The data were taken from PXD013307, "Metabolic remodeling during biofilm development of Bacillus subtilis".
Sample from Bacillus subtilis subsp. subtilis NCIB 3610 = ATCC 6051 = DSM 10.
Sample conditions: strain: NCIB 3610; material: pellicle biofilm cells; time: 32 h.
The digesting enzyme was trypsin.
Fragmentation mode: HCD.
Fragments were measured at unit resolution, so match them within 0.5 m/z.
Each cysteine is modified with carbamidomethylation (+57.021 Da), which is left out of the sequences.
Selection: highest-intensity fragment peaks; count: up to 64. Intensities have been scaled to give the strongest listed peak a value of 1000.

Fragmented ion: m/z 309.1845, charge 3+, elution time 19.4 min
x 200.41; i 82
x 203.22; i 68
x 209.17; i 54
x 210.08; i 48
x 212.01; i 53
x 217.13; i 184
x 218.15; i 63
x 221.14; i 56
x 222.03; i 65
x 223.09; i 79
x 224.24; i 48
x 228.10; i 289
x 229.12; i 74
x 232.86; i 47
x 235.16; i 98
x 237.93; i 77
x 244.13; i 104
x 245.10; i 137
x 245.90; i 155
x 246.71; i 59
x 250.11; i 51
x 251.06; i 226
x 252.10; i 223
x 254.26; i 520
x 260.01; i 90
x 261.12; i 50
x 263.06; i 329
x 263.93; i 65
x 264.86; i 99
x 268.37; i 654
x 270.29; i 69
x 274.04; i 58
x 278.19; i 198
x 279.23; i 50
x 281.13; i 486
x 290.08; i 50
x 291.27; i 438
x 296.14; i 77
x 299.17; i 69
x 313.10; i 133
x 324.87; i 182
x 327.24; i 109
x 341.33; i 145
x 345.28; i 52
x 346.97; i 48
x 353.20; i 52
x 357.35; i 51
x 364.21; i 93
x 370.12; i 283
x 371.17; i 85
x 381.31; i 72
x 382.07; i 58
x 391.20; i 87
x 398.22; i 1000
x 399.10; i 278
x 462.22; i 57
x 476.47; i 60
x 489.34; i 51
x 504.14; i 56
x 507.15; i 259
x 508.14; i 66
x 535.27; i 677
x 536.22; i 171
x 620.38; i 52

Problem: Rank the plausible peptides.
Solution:
1) RALGHLMK, 0.99

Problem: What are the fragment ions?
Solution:
228.10,b2
264.86,y4^2
268.37,b5^2
278.19,y2
324.87,b6^2
341.33,b3 or y6-NH3^2
391.20,y3
398.22,b4
399.10,b4 M+1
535.27,b5
536.22,b5 M+1

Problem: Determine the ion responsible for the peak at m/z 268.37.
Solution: m/z 268.37 = b5^2; the first 5 residues (RALGH), charge 2+.

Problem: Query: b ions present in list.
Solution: b2, b4, b5 and b6.